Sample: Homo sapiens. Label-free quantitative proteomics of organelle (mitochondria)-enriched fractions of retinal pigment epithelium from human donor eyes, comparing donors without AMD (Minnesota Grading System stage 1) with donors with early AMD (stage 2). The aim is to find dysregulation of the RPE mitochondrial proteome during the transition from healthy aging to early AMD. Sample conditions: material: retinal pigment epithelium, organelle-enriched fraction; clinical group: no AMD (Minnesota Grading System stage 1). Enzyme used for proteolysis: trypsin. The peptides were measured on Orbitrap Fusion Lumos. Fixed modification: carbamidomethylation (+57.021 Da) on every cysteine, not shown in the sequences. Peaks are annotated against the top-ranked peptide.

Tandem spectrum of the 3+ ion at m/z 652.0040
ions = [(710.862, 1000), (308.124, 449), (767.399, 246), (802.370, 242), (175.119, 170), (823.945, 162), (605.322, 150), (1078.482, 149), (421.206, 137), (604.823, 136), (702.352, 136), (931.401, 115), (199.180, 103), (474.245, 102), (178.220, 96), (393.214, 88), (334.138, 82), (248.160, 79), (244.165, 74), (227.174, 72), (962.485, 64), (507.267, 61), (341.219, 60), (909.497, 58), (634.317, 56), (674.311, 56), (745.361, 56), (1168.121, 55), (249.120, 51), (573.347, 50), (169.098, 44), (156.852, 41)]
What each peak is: {"175.12": "y1 +R", "573.35": "y4 +RIE", "604.82": "y10^2", "710.86": "y12^2 +PD", "767.40": "y13^2 +L", "823.95": "y14^2 +L", "308.12": "b3 +SGY", "421.21": "b4 +L", "702.35": "y12-17^2", "393.21": "a4", "199.18": "int(LL-28)", "227.17": "int(LL)", "605.32": "y10^2 isotope"}
Interpretation: SGYLLPDTKAYGDRIER (prob. 90%)
Modified residues: none
Chemical formula: C86H136N24O28
Calculated mass: 1952.9956 Da
Error: -2.8 ppm
Backbone bonds with an ion: 6 of 16
From protein: Endoplasmin (HSP90B1, P14625)
Measured neutral mass: 1952.990 Da
Stretches of unproven order: S1-Y3, P6-D7, T8-D13, R14-E16